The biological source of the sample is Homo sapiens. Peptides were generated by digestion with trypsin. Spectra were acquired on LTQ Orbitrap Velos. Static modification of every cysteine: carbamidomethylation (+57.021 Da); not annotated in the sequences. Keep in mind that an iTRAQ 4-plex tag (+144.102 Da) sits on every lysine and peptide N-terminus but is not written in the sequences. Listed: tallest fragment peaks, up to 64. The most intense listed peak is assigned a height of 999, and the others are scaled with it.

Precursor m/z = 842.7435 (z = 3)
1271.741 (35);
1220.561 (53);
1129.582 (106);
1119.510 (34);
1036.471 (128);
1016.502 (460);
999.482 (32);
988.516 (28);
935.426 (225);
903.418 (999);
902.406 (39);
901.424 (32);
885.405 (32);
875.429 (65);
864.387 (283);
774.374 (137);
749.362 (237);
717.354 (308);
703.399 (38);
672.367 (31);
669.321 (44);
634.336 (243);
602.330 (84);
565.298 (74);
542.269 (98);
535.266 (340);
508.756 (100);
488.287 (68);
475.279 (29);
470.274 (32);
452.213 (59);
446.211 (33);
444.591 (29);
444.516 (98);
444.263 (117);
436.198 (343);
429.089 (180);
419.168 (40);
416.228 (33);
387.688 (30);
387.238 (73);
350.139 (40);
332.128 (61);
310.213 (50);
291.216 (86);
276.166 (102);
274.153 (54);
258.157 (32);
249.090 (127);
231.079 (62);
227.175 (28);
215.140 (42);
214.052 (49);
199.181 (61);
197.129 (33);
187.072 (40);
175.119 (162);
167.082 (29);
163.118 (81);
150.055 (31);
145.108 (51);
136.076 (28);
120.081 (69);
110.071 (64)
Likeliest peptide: ELTNDGELILTM[Oxidation]TADDVVCTR, secure
Elemental formula: C101[13C]3H176N27[15N]O40S2 | Precursor mass error: -1.0 ppm | Share of listed intensity explained: 76% | Cleavages seen: 18 of 20 | Source protein: Cellular retinoic acid-binding protein 2 (CRABP2, P29373) | Location: 113-133
Peak assignments: b7 = 903.418, b8 = 1016.502, y3 = 436.198, y4 = 535.266, b5 = 717.354, y7 = 864.387, y5 = 634.336, y6 = 749.362, y8 = 935.426, y1 = 175.119, b6 = 774.374, y9 = 1036.471, internal-TM[Oxidation] = 249.090, b9 = 1129.582, y2 = 276.166, b4 = 602.330, b2 = 387.238, b3 = 488.287, a7 = 875.429, internal-TM[Oxidation]-18 = 231.079, internal-TM[Oxidation]T-18 = 332.128, internal-LI-28 = 199.181, b1 = 274.153, y11-64 = 1220.561, cleaved tag = 145.108, internal-LT = 215.140, internal-TM[Oxidation]T = 350.139, y3-17 = 419.168, internal-GE = 187.072, y10-64 = 1119.510, internal-LT-18 = 197.129, b8-17 = 999.482, y2-18 = 258.157, b7-18 = 885.405, b3-18 = 470.274, internal-LI = 227.175